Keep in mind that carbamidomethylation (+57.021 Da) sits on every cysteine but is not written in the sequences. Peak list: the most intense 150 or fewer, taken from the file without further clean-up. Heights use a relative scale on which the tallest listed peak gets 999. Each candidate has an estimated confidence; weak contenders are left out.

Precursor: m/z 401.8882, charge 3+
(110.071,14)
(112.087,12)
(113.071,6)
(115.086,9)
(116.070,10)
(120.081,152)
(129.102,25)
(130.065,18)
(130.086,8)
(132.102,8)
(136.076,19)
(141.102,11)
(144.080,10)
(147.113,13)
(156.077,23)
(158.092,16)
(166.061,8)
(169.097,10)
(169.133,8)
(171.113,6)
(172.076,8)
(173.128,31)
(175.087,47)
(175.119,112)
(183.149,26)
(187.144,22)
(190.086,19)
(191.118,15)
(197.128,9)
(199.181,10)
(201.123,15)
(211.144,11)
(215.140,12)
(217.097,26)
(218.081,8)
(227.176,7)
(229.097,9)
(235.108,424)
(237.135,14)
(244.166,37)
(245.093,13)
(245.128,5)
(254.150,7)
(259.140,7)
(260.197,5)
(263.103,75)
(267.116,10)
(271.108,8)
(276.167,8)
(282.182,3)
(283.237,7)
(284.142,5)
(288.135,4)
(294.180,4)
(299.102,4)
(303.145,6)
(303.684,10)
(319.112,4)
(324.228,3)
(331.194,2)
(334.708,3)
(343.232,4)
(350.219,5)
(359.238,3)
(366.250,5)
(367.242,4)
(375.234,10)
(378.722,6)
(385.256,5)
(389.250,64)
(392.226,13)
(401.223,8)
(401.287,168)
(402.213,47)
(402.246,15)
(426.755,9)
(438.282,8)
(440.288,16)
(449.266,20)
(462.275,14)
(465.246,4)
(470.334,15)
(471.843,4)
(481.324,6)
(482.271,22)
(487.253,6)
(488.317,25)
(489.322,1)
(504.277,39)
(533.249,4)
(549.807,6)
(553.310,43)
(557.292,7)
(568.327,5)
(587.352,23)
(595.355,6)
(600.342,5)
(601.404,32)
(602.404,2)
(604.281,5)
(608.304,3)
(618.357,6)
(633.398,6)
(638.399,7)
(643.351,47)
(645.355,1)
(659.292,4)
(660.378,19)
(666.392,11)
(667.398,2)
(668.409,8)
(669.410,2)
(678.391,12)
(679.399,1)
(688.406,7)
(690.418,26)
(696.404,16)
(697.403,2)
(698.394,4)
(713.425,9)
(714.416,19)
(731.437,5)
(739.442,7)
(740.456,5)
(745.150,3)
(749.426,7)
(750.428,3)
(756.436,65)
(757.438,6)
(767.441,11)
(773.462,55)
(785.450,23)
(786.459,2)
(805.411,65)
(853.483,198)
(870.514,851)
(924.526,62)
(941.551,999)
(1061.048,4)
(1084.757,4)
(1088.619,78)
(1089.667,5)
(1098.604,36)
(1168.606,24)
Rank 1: DFAPIRDLTR (confidence 0.99)
Mods: none; Calculated mass: 1202.6408 Da; Precursor error: +1.7 ppm; Cleavages seen: 9 of 9; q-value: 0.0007; Residues whose order the peaks leave open: none
What each peak is: 941.551 is y8, 870.514 is y7, 235.108 is a2, 853.483 is y7-NH3, 120.081 is Imm-F, 175.119 is y1, 1088.619 is y9, 263.103 is b2, 756.436 is y6-NH3, 389.250 is y3, 924.526 is y8-NH3, 773.462 is y6, 643.351 is y5-NH3, 504.277 is y4, 183.149 is internal-PI-CO, 482.271 is internal-PIRD, 187.144 is internal-LT-CO, 660.378 is y5, 696.404 is internal-PIRDLT, 158.092 is y1-NH3, 462.275 is y8-H2O^2, 245.093 is b2-H2O, 112.087 is Imm-R-NH3, 215.140 is internal-LT, 141.102 is internal-AP-CO, 211.144 is internal-PI, 169.097 is internal-AP, 426.755 is y7-H2O^2, 197.128 is internal-LT-H2O, 438.282 is internal-APIR, 276.167 is y2, 259.140 is y2-NH3, 487.253 is y4-NH3, 595.355 is internal-PIRDL, 378.722 is y6-NH3^2, 757.438 is y6-NH3 isotope, 367.242 is internal-PIR, 282.182 is internal-API, 697.403 is internal-PIRDLT isotope

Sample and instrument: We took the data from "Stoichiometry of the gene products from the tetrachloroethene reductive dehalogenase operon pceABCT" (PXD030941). The proteins were cleaved with trypsin. Instrument | Orbitrap Exploris 480.